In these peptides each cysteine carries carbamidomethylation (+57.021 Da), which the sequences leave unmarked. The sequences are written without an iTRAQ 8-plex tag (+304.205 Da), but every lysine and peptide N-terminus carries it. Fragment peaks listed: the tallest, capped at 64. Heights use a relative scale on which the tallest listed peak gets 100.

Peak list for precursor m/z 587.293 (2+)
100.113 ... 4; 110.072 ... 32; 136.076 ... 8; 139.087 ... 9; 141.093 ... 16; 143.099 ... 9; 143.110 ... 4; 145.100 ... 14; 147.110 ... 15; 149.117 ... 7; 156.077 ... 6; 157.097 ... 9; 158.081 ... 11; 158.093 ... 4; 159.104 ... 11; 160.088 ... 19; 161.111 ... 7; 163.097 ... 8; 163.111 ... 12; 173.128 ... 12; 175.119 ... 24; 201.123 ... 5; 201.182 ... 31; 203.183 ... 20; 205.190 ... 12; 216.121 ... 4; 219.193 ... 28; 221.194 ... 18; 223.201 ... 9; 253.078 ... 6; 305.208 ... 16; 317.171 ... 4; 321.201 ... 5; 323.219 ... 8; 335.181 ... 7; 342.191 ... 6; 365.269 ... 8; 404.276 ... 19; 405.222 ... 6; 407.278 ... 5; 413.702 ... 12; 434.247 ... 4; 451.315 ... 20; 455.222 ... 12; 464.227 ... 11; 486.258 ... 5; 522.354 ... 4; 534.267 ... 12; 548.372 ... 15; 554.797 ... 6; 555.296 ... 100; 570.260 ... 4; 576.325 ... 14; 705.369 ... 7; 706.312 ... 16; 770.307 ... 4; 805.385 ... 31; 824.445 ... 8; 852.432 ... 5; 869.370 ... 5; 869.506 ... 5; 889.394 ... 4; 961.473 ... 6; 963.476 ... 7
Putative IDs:
* VGDEFM[+15.9949]R, probability 0.90
Molecular formula: C43[13C]7H80N13[15N]O16S
Calculated monoisotopic mass: 1172.5803 Da
Matched intensity: 29%
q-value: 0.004
Measured neutral mass: 1172.571 Da
What each peak is:
| m/z | ion |
|---|---|
| 175.119 | y(1)+ +R |
| 770.307 | y(6)+ |
| 404.276 | b(1)+ +V |
| 576.325 | b(3)+ +GD |
| 705.369 | b(4)+ +E |
| 852.432 | b(5)+ +F |
| 158.093 | y(1)-NH3+ |
| 405.222 | y(3)-CH4SO+ |
| 534.267 | y(4)-CH4SO+ |
| 706.312 | y(6)-CH4SO+ |
| 555.296 | parent-CH4SO++ |
| 305.208 | intact tag |

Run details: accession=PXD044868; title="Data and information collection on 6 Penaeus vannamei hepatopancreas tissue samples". The origin of the sample is Penaeus vannamei. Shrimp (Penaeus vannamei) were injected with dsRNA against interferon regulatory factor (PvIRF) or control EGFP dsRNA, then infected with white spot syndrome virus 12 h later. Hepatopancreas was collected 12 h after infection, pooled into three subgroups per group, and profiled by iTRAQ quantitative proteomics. Sample conditions: material: hepatopancreas; treatment: white spot syndrome virus infection; time: 12 h post infection. Proteins were digested with trypsin. Recorded on Q Exactive HF.